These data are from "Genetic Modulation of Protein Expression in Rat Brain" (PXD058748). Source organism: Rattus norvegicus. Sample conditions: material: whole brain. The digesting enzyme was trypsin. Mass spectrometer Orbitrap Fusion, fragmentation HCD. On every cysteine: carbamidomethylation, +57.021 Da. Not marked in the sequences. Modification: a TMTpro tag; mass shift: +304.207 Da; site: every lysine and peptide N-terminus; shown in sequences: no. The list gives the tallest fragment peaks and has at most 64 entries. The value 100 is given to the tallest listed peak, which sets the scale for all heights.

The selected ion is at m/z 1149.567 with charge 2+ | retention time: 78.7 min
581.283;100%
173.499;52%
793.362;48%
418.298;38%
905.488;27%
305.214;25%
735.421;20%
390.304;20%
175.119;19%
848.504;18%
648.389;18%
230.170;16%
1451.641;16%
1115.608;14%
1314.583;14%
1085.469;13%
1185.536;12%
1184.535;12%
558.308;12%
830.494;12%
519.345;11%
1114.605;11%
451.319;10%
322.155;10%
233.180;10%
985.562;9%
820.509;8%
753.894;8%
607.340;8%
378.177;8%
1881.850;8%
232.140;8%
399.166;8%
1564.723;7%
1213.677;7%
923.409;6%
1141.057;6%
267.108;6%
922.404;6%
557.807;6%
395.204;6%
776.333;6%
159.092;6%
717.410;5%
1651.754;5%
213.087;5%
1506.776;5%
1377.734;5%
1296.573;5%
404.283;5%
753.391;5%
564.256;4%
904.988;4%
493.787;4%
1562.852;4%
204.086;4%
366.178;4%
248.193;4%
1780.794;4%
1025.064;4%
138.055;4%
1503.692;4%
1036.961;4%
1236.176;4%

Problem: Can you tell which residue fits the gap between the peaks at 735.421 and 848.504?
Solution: Gap of 113.083 observed, consistent with residue mass 113.084 for leucine or isoleucine (L/I).

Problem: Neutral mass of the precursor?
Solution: Using (m/z − 1.00728) × 2, the mass is 2297.119 Da.

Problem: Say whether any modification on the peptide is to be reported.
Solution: None.

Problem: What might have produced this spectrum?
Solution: LTESLHEVYEPDWYGR
Probability: 99%

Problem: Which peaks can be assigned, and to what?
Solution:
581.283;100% y4+
173.499;52% unknown
793.362;48% y6+
418.298;38% b1+
905.488;27% unknown
305.214;25% cleaved tag
735.421;20% b4+
390.304;20% a1+
175.119;19% y1+
848.504;18% b5+
648.389;18% b3+
230.170;16% unknown
1451.641;16% unknown
1115.608;14% b7+ 13C
1314.583;14% unknown
1085.469;13% y8+
1185.536;12% y9+ 13C
1184.535;12% y9+
558.308;12% unknown
830.494;12% b5-H2O+
519.345;11% b2+
1114.605;11% b7+
451.319;10% unknown
322.155;10% unknown
233.180;10% unknown
985.562;9% b6+
820.509;8% a5+
753.894;8% unknown
607.340;8% b8++
378.177;8% y3-NH3+
1881.850;8% unknown
232.140;8% y2+
399.166;8% int(PDW)
1564.723;7% unknown
1213.677;7% b8+
923.409;6% y7+ 13C
1141.057;6% precursor-NH3++
267.108;6% int(HE)
922.404;6% y7+
557.807;6% unknown
395.204;6% y3+
776.333;6% y6-NH3+
159.092;6% immonium W
717.410;5% b4-H2O+
1651.754;5% unknown
213.087;5% int(PD)
1506.776;5% unknown
1377.734;5% unknown
1296.573;5% unknown
404.283;5% unknown
753.391;5% b10++
564.256;4% y4-NH3+
904.988;4% unknown
493.787;4% unknown
1562.852;4% unknown
204.086;4% unknown
366.178;4% int(HEV)
248.193;4% unknown
1780.794;4% unknown
1025.064;4% unknown
138.055;4% unknown
1503.692;4% unknown
1036.961;4% unknown
1236.176;4% unknown

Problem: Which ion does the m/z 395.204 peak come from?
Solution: The signal at m/z 395.204 is annotated y3+: the last 3 residues (YGR), charge 1+.

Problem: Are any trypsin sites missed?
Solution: None.

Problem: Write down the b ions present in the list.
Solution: b1, b2, b3, b4, b5, b6, b7, b8 and b10.